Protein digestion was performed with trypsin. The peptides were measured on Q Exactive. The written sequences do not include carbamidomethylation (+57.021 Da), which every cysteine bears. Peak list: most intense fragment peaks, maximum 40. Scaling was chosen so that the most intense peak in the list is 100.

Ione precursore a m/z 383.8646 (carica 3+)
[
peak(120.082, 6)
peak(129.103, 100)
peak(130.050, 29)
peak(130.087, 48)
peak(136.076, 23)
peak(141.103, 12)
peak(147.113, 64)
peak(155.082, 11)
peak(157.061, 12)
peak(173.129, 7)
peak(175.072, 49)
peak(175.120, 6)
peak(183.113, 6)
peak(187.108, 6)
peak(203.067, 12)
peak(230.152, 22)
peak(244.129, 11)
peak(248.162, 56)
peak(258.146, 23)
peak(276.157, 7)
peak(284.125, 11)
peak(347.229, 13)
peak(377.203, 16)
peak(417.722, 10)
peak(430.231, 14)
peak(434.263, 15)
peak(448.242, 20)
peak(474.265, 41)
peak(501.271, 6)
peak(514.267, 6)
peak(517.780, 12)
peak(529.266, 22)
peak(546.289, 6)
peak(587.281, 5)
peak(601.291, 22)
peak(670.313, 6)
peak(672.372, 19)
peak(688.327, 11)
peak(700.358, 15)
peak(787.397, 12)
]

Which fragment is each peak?
147.11  y1 +K
248.16  y2 +T
347.23  y3 +V
434.26  y4 +S
417.72  y7²⁺ +RDE
474.27  y8²⁺ +L
517.78  y9²⁺ +S
203.07  b2 +DS
587.28  b5 +LRD
129.10  y1-H2O
130.09  y1-NH3
230.15  y2-H2O
175.07  a2
187.11  internal SV
514.27  internal LRDE

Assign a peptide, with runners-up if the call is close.
DSLRDESVTK
ID confidence: 99%

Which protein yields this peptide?
Importin N-terminal domain-containing protein (AN1_LOCUS12188, A0A654F5A9), residues 805 to 814; the same sequence is also encoded elsewhere (other genes: 4).

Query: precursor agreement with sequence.
Compared with the calculated m/z (383.8631), the error amounts to +4.0 ppm.

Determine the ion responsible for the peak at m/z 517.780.
At m/z 517.780 the ion is y9²⁺, which denotes the last 9 residues (SLRDESVTK), charge 2+.

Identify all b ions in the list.
b2 and b5.